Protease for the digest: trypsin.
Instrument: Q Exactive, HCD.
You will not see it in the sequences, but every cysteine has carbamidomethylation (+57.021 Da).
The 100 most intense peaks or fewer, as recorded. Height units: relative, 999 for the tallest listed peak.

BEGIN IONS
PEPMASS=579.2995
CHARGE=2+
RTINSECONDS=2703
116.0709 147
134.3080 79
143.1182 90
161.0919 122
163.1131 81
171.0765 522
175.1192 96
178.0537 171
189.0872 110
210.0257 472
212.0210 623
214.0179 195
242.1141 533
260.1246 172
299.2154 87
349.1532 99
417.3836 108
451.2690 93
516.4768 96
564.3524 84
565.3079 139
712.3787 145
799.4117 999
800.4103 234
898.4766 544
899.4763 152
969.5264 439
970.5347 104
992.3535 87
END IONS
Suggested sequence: STAVSFNLYR
Match probability: 99%
Next best: none
Modifications: none
Error: -2.8 ppm
Share of listed intensity explained: 58%
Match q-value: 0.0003
Residues the ladder does not order: S1-T2, L8-Y9
Fragment ions:
| m/z | ion |
|---|---|
| 161.09 | a(2) |
| 171.08 | b(2)-H2O |
| 175.12 | y(1) |
| 189.09 | b(2) |
| 242.11 | b(3)-H2O |
| 260.12 | b(3) |
| 349.15 | SFN internal |
| 451.27 | y(3) |
| 565.31 | y(4) |
| 712.38 | y(5) |
| 799.41 | y(6) |
| 800.41 | y(6) 13C |
| 898.48 | y(7) |
| 899.48 | y(7) 13C |